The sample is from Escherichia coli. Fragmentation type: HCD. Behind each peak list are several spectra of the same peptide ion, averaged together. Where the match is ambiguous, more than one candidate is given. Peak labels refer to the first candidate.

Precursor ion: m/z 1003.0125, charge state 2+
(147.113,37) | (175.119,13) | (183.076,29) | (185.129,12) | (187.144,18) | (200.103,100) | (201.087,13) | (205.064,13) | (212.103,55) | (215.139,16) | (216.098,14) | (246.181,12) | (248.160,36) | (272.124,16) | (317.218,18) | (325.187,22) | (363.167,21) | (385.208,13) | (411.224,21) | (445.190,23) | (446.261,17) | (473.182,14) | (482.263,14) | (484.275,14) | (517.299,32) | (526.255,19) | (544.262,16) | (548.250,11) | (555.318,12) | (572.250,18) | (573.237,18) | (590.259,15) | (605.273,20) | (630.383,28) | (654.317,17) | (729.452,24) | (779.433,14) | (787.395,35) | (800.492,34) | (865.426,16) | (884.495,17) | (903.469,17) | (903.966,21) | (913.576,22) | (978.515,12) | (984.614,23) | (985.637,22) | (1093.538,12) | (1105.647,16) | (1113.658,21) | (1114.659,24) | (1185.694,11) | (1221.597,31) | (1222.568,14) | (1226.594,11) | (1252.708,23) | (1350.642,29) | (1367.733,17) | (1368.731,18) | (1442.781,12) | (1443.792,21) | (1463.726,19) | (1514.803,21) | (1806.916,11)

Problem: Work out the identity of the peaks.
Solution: y1 147.113, b2-NH3 183.076, b2 200.103, y2 248.160, b3 363.167, y3 411.224, y4 482.263, y7 779.433, y15++ 903.469, y15++ isotope 903.966, y10 1105.647, b10 1226.594, y11 1252.708, y12 1367.733, y12 isotope 1368.731, y13 1514.803

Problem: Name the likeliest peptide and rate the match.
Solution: AQYQFDFGLRPSIAYTK - firm

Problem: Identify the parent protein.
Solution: Outer membrane porin F (ompF, P02931), residues 283 to 299.

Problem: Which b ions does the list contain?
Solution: b2, b3 and b10.

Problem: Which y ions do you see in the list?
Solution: y1, y2, y3, y4, y7, y10, y11, y12, y13 and y15.

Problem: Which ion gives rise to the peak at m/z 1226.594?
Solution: The annotation at m/z 1226.594 is b10, which stands for the first 10 residues (AQYQFDFGLR), charge 1+.